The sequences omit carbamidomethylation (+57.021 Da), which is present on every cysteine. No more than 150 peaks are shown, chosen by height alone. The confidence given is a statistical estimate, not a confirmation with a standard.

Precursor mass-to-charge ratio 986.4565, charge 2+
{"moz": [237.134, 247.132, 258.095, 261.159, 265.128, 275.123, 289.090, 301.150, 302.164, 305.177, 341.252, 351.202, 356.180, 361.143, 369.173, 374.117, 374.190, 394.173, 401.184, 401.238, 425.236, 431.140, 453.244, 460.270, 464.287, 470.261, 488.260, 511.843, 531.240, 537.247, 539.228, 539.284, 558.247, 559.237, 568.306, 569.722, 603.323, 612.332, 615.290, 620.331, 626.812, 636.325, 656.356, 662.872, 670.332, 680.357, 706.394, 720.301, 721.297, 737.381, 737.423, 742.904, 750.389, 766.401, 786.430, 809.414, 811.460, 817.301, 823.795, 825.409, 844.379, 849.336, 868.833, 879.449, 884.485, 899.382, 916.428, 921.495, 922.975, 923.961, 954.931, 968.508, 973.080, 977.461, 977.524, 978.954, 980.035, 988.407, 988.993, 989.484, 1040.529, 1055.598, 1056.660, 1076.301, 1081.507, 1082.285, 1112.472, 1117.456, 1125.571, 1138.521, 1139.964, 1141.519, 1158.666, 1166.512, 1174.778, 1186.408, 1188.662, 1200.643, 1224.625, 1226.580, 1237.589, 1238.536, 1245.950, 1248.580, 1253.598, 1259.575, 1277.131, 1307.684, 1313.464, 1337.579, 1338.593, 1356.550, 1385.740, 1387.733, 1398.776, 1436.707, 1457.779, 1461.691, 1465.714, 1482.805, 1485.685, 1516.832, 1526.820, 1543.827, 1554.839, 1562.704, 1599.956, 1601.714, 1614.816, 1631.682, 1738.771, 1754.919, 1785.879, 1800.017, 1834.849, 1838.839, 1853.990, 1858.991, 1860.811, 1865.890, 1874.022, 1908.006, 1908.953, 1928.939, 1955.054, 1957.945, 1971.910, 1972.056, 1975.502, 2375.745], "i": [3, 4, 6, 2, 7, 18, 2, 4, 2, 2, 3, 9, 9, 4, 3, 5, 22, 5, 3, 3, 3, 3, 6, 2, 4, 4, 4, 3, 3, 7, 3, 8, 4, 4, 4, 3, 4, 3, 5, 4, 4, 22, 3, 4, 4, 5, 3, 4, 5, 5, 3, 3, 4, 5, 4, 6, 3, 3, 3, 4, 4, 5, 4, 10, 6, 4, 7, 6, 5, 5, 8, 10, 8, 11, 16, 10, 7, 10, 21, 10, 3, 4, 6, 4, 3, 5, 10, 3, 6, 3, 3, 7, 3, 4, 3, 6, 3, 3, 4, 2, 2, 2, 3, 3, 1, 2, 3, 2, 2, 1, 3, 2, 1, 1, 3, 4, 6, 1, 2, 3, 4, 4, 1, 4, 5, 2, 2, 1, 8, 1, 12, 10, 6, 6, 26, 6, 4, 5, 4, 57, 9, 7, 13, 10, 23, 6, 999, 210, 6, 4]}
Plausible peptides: {"HHVYVTAALMEYYCSK": 0.90}
Modified residues: only the fixed ones | Formula: C89H130N22O25S2 | Monoisotopic mass: 1970.9019 Da | Precursor mass error: -1.7 ppm | Cleavages seen: 9 of 15 | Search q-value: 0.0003 | From protein: Cleavage stimulation factor subunit 3 (Cstf3, Q99LI7) | Protein positions: 409-424 | Taxon: Mus musculus | Order not fixed by the main ion series: Y4-V5, T6-A8, L9-M10, S15-K16
Peak annotations:
m/z 1971.910: precursor
m/z 1834.849: y15
m/z 636.325: b5
m/z 374.190: b3
m/z 275.123: b2
m/z 1738.771: b14
m/z 977.461: precursor-H2O^2
m/z 879.449: b8
m/z 356.180: b3-H2O
m/z 394.173: y3
m/z 849.336: y6
m/z 626.812: b11^2
m/z 720.301: y5
m/z 247.132: a2
m/z 539.228: y4-H2O

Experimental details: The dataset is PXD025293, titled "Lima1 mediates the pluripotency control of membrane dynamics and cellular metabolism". The biological source of the sample is Mus musculus. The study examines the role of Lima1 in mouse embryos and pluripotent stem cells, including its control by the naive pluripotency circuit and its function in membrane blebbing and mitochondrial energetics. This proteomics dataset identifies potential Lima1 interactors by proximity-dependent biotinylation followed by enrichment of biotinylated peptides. Conditions of this sample: treatment: proximity-dependent biotinylation of Lima1 interactors; extract: anti-biotin antibody enrichment of biotinylated peptides. The proteins underwent trypsin digestion. Acquisition was done on timsTOF Pro. Fragment peaks have been charge-reduced to 1+ wherever their charge could be determined.